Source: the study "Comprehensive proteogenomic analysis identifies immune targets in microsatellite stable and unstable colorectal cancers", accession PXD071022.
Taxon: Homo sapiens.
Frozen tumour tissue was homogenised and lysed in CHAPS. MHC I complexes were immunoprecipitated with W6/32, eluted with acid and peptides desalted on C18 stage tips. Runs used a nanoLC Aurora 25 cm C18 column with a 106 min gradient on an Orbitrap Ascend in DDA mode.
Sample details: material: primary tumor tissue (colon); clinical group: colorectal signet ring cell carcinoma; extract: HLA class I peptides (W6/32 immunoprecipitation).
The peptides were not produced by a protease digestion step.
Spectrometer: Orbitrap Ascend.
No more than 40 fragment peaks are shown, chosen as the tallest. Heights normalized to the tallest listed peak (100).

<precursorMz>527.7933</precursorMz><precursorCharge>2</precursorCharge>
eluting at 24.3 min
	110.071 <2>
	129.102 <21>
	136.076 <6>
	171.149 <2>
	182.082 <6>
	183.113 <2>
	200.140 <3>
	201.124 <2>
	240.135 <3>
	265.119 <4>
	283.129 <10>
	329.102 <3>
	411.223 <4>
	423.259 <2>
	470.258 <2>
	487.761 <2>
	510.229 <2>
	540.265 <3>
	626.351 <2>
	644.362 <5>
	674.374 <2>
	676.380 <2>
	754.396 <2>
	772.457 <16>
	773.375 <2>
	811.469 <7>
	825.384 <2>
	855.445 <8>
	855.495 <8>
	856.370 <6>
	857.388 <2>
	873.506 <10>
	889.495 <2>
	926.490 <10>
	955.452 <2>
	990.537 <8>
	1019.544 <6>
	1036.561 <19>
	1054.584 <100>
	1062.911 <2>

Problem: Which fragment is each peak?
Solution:
182.082 → y1
283.129 → y2
411.223 → y3
540.265 → y4
754.396 → y6
855.445 → y7
926.490 → y8
200.140 → b2
644.362 → b6
772.457 → b7
873.506 → b8
265.119 → y2-18
183.113 → b2-17
626.351 → b6-18
855.495 → b8-18
1054.584 → precursor
136.076 → imm(Y)

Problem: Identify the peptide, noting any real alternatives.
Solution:
#1 KATTLEKTY (99%)